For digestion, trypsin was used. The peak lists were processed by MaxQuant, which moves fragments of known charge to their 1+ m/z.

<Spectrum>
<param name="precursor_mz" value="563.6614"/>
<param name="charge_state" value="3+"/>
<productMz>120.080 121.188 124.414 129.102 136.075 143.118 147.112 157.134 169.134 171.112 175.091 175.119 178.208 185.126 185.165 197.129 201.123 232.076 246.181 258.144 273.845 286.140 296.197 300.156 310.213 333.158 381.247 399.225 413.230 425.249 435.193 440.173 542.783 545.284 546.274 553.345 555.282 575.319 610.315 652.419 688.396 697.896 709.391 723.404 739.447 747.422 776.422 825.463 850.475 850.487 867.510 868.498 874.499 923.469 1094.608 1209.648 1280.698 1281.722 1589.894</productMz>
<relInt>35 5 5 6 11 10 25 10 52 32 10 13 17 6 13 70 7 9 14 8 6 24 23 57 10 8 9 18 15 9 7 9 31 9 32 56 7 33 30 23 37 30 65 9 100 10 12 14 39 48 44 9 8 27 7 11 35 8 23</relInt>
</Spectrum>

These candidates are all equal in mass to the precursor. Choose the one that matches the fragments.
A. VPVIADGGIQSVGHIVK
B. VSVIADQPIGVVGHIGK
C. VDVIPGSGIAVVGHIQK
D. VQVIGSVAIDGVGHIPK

A
Count the b and y ions that match: 12 for A, 2 for B, 3 for C and 3 for D.

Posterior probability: 0.99
Fragment ions: 129.102 (y1-H2O), 143.118 (internal GI-CO), 147.112 (y1), 169.134 (a2), 171.112 (internal GI), 197.129 (b2), 246.181 (y2), 296.197 (b3), 300.156 (internal IAD), 310.213 (internal PVI), 381.247 (internal PVIA), 399.225 (internal VIAD), 425.249 (y8-H2O++), 553.345 (y5), 652.419 (y6), 688.396 (y14-H2O++), 709.391 (b8), 739.447 (y7), 850.475 (y8-NH3), 867.510 (y8), 1209.648 (y12), 1280.698 (y13), 1589.894 (y16)